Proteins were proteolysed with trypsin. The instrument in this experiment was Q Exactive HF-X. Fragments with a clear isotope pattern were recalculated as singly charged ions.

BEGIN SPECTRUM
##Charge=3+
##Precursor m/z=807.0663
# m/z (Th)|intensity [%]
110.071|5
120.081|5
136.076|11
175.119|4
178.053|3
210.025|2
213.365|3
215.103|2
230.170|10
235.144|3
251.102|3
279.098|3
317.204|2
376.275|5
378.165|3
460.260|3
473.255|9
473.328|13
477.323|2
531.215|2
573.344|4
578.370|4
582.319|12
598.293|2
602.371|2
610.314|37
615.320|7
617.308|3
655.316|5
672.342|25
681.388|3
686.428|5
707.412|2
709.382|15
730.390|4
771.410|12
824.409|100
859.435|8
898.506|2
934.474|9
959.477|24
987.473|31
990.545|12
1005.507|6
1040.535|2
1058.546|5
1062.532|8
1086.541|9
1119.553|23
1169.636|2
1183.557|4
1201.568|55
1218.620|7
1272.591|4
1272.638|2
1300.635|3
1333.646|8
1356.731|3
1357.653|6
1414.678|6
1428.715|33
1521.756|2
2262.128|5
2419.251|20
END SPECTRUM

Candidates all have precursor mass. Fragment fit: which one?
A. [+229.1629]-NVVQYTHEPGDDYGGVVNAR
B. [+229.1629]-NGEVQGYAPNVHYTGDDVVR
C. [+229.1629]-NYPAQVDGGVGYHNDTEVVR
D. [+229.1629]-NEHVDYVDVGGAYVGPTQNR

Answer: D

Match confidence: 99%
Peak assignments:
824.409: b5
1201.568: b8
610.314: b3
987.473: b6
672.342: y6
959.477: a6
1119.553: y11
709.382: b4
771.410: y7
582.319: a3
136.076: imm Y
230.170: cleaved tag
1086.541: b7
934.474: y8
473.255: b2
1062.532: y10
1333.646: y13
615.320: y5
1218.620: y12
1414.678: b11
1357.653: b10
1005.507: y9
1058.546: a7
655.316: y6-NH3
110.071: imm H
175.119: y1
1183.557: b8-H2O
1300.635: b9
378.165: internal VDY
279.098: internal DY
251.102: internal DY-CO
681.388: a4
598.293: y5-NH3
215.103: internal VD
1272.638: a9